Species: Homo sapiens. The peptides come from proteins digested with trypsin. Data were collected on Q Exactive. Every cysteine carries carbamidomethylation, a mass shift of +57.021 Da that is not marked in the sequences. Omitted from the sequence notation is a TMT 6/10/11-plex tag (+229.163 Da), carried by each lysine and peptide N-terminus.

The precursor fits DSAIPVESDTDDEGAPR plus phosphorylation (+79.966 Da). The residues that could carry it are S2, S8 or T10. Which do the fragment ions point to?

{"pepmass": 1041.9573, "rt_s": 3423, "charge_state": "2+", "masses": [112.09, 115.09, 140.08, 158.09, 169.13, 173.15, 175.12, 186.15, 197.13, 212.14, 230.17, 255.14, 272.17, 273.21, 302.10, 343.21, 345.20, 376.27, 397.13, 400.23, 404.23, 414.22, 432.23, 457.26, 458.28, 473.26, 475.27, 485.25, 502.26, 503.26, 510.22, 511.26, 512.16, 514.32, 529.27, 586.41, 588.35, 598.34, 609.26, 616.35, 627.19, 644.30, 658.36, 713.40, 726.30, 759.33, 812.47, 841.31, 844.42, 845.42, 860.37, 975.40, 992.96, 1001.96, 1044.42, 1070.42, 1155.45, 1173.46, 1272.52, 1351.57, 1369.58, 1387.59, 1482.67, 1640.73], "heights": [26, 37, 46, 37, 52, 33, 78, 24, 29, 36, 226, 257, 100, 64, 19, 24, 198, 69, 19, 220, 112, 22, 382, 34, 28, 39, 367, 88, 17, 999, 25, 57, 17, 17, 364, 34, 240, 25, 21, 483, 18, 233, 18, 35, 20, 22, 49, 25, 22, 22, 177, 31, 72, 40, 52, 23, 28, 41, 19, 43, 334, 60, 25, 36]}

Modification site S8, peptide DSAIPVES(+79.97)DTDDEGAPR. On the basis of y8 at 860.37 and y9 at 975.40, the site that fits is S8, not T10. Compatible with b2 at 432.23, b3 at 503.26 and b4 at 616.35: S8. Not compatible: S2.

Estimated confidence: secure, 99%
Matched peaks: 175.12 y1 | 272.17 y2 | 343.21 y3 | 400.23 y4 | 529.27 y5 | 644.30 y6 | 759.33 y7 | 860.37 y8 | 975.40 y9 | 345.20 b1 | 432.23 b2 | 503.26 b3 | 616.35 b4 | 713.40 b5 | 812.47 b6 | 158.09 y1-NH3 | 255.14 y2-NH3 | 511.26 y5-H2O | 1044.42 y10-H3PO4 | 1173.46 y11-H3PO4 | 1272.52 y12-H3PO4 | 1369.58 y13-H3PO4 | 1482.67 y14-H3PO4 | 1640.73 y16-H3PO4 | 414.22 b2-H2O | 485.25 b3-H2O | 598.34 b4-H2O | 404.23 a2 | 475.27 a3 | 588.35 a4 | 992.96 parent-H3PO4++ | 169.13 int(PV-CO) | 197.13 int(PV) | 302.10 int(DEG) | 112.09 immonium R-NH3 | 230.17 cleaved tag